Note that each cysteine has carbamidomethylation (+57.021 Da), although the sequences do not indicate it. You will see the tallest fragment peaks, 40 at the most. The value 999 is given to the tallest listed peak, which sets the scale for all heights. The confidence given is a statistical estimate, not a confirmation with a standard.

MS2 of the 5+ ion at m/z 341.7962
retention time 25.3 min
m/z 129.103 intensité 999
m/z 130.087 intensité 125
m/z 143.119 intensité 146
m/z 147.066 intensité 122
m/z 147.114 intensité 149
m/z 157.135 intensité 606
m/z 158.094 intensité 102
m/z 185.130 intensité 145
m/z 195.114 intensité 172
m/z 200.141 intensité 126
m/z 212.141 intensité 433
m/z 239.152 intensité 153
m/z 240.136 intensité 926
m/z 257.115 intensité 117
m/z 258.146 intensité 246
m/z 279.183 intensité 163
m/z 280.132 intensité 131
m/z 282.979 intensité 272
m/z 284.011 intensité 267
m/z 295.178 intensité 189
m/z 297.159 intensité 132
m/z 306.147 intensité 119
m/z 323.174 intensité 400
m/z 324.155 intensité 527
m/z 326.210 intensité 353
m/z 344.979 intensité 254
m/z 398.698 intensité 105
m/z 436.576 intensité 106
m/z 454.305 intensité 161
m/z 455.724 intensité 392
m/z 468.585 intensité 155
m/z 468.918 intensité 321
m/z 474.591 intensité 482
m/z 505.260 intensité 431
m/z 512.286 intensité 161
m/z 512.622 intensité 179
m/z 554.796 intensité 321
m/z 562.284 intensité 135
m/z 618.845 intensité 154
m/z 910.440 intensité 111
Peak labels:
y1 147.114
y4 505.260
y5 562.284
y7++ 398.698
y9 910.440
y9++ 455.724
y11++ 554.796
y12++ 618.845
y13+++ 436.576
y14+++ 474.591
y15+++ 512.286
y1-H2O 129.103
y1-NH3 130.087
a2 143.119
y15+++ 13C 512.622
Peptide matches: {"VALNAKVVGGPHGDKDK": "confident, 99%"}
PTMs: none; Monoisotopic mass: 1703.9319 Da; Share of listed intensity explained: 38%; Order not shown by the fragments: V1-A2, P11-H12, D14-D16

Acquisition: Sample: Homo sapiens. For digestion, trypsin was used. Fragment ions were generated by HCD.